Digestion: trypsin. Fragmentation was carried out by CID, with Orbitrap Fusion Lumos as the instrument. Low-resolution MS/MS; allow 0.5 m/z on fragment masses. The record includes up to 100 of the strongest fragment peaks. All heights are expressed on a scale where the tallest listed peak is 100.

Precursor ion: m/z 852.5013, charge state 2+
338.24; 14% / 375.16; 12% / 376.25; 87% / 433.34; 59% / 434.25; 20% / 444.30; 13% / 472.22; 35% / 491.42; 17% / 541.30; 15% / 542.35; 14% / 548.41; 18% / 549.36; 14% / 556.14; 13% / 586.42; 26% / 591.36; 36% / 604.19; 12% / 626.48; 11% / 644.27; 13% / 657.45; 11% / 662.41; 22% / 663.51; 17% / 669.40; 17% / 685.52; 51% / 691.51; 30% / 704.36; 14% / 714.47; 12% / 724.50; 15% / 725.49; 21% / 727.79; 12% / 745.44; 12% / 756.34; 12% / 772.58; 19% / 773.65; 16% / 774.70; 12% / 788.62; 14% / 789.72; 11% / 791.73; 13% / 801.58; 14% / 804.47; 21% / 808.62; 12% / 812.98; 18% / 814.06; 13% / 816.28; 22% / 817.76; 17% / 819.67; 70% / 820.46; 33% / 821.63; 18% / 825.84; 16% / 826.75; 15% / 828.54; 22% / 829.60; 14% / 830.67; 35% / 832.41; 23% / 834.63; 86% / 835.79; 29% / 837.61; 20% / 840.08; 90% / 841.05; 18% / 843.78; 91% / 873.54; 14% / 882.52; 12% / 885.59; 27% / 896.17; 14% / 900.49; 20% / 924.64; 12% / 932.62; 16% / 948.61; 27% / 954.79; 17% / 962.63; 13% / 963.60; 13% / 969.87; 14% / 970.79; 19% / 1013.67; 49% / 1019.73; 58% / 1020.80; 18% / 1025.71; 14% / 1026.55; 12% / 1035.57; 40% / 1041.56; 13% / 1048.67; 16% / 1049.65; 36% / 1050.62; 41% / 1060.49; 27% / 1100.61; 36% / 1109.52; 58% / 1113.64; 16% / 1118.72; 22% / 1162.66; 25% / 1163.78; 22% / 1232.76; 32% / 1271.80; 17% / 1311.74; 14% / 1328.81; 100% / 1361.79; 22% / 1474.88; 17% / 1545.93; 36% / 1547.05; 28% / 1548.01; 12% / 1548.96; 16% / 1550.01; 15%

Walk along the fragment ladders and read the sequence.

The precursor at m/z 852.5013 with charge 2+ has a neutral mass of 1702.988 Da.

y ladder as read from the C-terminus, with water plus a proton (19.018) as the base:
y1 376.25: +357.23 = K(+229.16)
y2 491.42: +115.17 = D
y4 691.51: +200.09 = a gap, perhaps A + E, or L/I + S, or T + V
y5 804.47: +112.96 = L/I
y6 932.62: +128.15 = Q
y7 1019.73: +87.11 = S
y8 1118.72: +98.99 = V
y9 1232.76: +114.04 = N
y10 1361.79: +129.03 = E
End of the y ladder to MH+: 342.21 = L/I with the terminal +229.16

b series | from N-terminus | start H+ (1.007):
b? 586.42: +585.41 = a stretch of undetermined residues
b? 685.52: +99.10 = V
b? 772.58: +87.06 = S
b? 900.49: +127.91 = Q
b? 1013.67: +113.18 = L/I
b? 1100.61: +86.94 = S
b? 1328.81: +228.20 = a gap, perhaps D + L/I, or E + V, or M + P, or N + N
End of the b ladder to MH+ - H2O: 357.17 = K(+229.16)

Across the two ladders, b 1100.61 to the complement of y 491.42: 112.97 = L/I

For the matched peptide, [TMT6plex]-LENVSQLSLDK[TMT6plex], the calculated mass is 1702.987 Da. These steps cannot tell L from I.

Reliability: confident
Ions assigned: 1328.81 (b10), 843.78 (p-H2O²⁺), 376.25 (y1), 1019.73 (y7), 685.52 (b4), 1013.67 (b7), 1100.61 (b8), 1232.76 (y9), 691.51 (y4), 586.42 (b3), 1118.72 (y8), 1361.79 (y10), 804.47 (y5), 900.49 (b6), 772.58 (b5), 1020.80 (y7 isotope), 491.42 (y2), 932.62 (y6), 1311.74 (b10-NH3), 444.30 (a2), 882.52 (b6-H2O), 657.45 (a4)